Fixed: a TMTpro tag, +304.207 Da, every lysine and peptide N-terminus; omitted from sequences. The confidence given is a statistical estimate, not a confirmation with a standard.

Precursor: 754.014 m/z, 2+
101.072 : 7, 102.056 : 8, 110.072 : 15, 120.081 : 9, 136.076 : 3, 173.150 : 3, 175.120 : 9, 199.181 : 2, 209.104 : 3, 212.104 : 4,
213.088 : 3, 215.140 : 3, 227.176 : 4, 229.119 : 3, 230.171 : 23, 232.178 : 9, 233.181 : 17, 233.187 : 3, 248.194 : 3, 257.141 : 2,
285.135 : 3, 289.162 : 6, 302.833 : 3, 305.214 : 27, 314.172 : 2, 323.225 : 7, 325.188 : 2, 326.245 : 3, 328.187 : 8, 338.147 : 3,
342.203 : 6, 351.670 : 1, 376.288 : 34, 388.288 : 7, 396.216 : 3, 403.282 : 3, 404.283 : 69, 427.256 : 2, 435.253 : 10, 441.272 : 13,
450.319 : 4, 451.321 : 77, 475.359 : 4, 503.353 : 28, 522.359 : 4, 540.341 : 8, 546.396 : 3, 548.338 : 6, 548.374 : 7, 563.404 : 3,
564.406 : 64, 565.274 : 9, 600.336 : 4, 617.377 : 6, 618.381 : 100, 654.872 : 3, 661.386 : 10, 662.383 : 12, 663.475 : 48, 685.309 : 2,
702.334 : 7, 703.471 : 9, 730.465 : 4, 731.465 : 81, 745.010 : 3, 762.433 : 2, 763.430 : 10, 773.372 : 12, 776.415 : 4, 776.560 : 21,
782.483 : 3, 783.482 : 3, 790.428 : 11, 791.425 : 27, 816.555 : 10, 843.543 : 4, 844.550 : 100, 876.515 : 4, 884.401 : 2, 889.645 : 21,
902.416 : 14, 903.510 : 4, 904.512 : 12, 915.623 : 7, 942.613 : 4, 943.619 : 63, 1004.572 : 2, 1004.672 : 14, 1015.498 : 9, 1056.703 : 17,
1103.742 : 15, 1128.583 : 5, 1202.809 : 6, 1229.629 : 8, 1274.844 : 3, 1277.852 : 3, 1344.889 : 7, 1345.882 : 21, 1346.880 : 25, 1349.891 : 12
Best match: VVDLLVIK, probability 99%
Molecular formula: C59[13C]14H129N11[15N]4O17; Calculated monoisotopic mass: 1506.0042 Da; Matched intensity: 64%; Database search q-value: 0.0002; Protein match: NADH dehydrogenase [ubiquinone] 1 alpha subcomplex subunit 6 (Ndufa6, Q9CQZ5); Neutral mass: 1506.013 Da
Assignments:
mz,ion
199.18,internal-LL-CO
227.18,internal-LL
229.12,internal-DL
305.21,whole tag
326.25,internal-LLV
328.19,internal-VDL
342.20,internal-DLL
376.29,a1
404.28,b1
441.27,internal-VDLL
451.32,y1
475.36,a2
503.35,b2
546.40,y2-H2O
564.41,y2
618.38,b3
663.48,y3
703.47,a4
731.47,b4
745.01,prec-H2O(2+)
776.56,y4
816.56,a5
844.55,b5
889.65,y5
915.62,a6
943.62,b6
1004.67,y6
1056.70,b7
1103.74,y7

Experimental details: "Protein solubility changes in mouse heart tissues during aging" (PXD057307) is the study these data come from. The origin of the sample is Mus musculus. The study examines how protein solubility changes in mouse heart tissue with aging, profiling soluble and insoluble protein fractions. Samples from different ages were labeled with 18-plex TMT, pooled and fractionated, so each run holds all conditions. The sample: material: heart tissue; fraction: 40. Protein digestion was performed with trypsin. Instrument: Q Exactive HF (fragmentation by HCD).